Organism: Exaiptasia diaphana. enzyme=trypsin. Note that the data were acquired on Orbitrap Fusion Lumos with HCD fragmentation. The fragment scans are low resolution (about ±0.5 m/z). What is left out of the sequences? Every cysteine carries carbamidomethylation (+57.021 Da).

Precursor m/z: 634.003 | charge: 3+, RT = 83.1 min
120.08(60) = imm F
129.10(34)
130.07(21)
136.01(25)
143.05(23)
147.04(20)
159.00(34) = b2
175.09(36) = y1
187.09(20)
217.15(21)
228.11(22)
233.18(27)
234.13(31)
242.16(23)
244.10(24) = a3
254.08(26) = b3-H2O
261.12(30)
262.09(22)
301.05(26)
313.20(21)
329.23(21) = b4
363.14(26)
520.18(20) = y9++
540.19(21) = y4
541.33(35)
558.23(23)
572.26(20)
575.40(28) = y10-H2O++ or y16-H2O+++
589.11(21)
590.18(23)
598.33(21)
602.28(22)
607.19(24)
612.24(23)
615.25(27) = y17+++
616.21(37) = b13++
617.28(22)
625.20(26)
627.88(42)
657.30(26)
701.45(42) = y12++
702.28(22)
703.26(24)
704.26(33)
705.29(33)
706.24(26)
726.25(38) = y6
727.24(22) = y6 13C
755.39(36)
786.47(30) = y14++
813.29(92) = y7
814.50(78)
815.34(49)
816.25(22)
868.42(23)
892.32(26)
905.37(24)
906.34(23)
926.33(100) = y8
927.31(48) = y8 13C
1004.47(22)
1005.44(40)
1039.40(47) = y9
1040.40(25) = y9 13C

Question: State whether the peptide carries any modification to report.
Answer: Modifications to report: none.

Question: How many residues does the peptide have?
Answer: It has 18 residues.

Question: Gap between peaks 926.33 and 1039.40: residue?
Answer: The step is 113.07; leucine or isoleucine (L/I) has residue mass 113.08 and matches it.

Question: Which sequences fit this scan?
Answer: GTIGGIFSQILSGEEHVR
Confidence: very high

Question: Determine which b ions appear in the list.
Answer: b2, b4 and b13.

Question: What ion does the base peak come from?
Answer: m/z: 926.33 | Ion: y8 | Description: the last 8 residues (LSGEEHVR), charge 1+

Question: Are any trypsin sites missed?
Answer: It has none.